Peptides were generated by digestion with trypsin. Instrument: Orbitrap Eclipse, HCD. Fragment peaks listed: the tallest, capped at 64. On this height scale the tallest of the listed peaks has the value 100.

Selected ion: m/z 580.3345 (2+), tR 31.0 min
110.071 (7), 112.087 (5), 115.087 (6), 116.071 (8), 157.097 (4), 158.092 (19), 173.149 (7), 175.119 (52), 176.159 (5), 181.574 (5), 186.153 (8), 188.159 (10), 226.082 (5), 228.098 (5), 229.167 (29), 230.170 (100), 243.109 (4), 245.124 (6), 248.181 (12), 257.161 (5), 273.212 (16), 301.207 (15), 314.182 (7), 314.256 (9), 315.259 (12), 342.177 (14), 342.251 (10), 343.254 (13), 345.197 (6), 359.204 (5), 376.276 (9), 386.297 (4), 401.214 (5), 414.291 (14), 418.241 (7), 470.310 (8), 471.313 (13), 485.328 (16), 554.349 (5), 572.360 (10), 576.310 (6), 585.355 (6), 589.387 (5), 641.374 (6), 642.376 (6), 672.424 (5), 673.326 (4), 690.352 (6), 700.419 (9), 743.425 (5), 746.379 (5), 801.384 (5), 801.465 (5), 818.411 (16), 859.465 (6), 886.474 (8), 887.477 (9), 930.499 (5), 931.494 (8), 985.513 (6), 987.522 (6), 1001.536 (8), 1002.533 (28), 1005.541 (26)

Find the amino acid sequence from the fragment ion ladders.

Precursor m/z 580.3345, charge 2+, neutral mass 1158.654 Da.

y ladder from the C-terminus, baseline water + proton = 19.018:
y1 175.119: +156.101 = R
y3 359.204: +184.085 = possibly P + S
y? 746.379: +387.175 = a gap (residues unknown)
y? 859.465: +113.086 = L/I
The whole peptide (MH+) lies 300.20 above the last y ion, matching A with the terminal +229.16

b ladder as read from the N-terminus, with a proton (1.007) as the base:
b1 301.207: +300.200 = A with the terminal +229.16
b2 414.291: +113.084 = L/I
b3 485.328: +71.037 = A
b4 572.360: +87.032 = S
b5 700.419: +128.059 = Q
b6 801.465: +101.046 = T
Subtracting water and the last b ion from MH+: 340.19 = a gap (residues unknown)

Putting the steps together: (+229.16)-ALASQT{184.085}R. This is not a full sequence. L = Leu or Ile.

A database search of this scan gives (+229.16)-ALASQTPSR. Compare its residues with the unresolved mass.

PS weighs 184.085, for the gap of 184.085.
Total: 1158.656 Da calculated, 1158.654 Da from the precursor.

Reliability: secure, 99%
Interpreted peaks: y_1 +R 175.12, y_3 +PS 359.20, y_7 746.38, y_8 +L 859.47, b_1 +(+229.16)-A 301.21, b_2 +L 414.29, b_3 +A 485.33, b_4 +S 572.36, b_5 +Q 700.42, b_6 +T 801.47, y_1-NH3 158.09, y_2-NH3 245.12, y_3-NH3 342.18, b_4-H2O 554.35, a_1 273.21, a_2 386.30, a_5 672.42, Imm-R-NH3 112.09, whole tag 230.17
Apparently also in the isolation window: (+229.16)-IQNGTSGVR/2 at m/z 580.83, with y_4 418.24, b_2 471.31, y_6 576.31, b_3 585.36, b_4 642.38, y_7 690.35, b_5 743.43, y_8 818.41, b_7 887.48